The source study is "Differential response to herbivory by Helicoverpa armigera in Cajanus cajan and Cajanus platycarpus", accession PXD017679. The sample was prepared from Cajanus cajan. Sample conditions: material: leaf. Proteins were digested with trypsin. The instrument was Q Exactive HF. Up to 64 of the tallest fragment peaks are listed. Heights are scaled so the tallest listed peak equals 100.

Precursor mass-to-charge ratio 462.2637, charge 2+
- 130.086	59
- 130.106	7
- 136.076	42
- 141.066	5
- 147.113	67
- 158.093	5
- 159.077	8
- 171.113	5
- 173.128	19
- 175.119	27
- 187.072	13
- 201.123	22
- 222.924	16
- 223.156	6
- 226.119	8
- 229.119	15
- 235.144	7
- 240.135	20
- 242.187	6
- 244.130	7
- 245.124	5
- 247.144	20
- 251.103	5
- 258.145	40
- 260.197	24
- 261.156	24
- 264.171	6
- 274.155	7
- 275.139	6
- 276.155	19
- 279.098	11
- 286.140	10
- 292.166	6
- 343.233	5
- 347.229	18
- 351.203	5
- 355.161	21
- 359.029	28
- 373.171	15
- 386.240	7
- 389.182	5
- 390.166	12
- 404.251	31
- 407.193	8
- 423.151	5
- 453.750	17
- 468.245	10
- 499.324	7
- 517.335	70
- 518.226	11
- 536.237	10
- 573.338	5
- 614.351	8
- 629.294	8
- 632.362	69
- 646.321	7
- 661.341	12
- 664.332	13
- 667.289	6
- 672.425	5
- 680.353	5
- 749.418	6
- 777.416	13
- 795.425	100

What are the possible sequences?
KYDLGSLK
Certainty: firm

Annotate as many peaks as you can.
130.086 -> y1-NH3; 136.076 -> imm. Y; 147.113 -> y1; 171.113 -> internal LG; 173.128 -> internal SL-CO; 201.123 -> internal SL; 229.119 -> internal DL; 240.135 -> internal LGS-H2O; 242.187 -> y2-H2O; 251.103 -> internal YD-CO; 258.145 -> internal LGS; 260.197 -> y2; 264.171 -> a2; 274.155 -> b2-H2O; 275.139 -> b2-NH3; 279.098 -> internal YD; 286.140 -> internal DLG; 292.166 -> b2; 347.229 -> y3; 373.171 -> internal DLGS; 386.240 -> y4-H2O; 389.182 -> b3-H2O; 390.166 -> b3-NH3; 404.251 -> y4; 407.193 -> b3; 453.750 -> precursor-NH3^2; 499.324 -> y5-H2O; 517.335 -> y5; 614.351 -> y6-H2O; 632.362 -> y6; 646.321 -> b6-H2O; 664.332 -> b6; 749.418 -> a7; 777.416 -> b7; 795.425 -> y7

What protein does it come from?
4-coumarate--CoA ligase-like 9 (KK1_008736, A0A151TR97), residues 143 to 150.

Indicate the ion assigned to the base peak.
m/z: 795.425 | Ion: y7 | Description: the last 7 residues (YDLGSLK), charge 1+

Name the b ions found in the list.
b2, b3, b6 and b7.